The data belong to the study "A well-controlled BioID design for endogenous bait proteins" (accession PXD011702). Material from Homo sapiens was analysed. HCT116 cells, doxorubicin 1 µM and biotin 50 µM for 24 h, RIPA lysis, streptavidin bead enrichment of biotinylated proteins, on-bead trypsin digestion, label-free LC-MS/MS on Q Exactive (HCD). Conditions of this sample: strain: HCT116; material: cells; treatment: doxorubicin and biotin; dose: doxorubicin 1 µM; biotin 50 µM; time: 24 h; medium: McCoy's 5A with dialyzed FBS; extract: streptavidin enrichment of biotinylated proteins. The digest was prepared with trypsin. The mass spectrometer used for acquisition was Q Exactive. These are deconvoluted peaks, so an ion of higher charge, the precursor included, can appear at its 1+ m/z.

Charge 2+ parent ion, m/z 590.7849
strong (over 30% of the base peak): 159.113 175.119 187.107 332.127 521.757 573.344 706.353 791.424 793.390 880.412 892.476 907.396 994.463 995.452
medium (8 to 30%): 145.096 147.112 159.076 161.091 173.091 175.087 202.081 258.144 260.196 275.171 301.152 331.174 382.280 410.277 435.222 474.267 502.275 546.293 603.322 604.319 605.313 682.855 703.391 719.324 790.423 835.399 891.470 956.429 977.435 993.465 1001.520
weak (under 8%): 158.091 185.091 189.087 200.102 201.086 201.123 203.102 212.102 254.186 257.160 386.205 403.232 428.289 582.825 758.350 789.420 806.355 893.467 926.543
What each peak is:
147.112,y1
159.113,a2
187.107,b2
257.160,y2-H2O
258.144,y2-NH3
275.171,y2
301.152,b3
386.205,y3-NH3
403.232,y3
474.267,y4
605.313,y5
706.353,y6
793.390,y7
880.412,y8
977.435,y9-NH3
994.463,y9
First choice: SVNSSTMAQQK (99%)
Modifications: none
Error: -0.1 ppm
Backbone bonds with an ion: 9 of 10
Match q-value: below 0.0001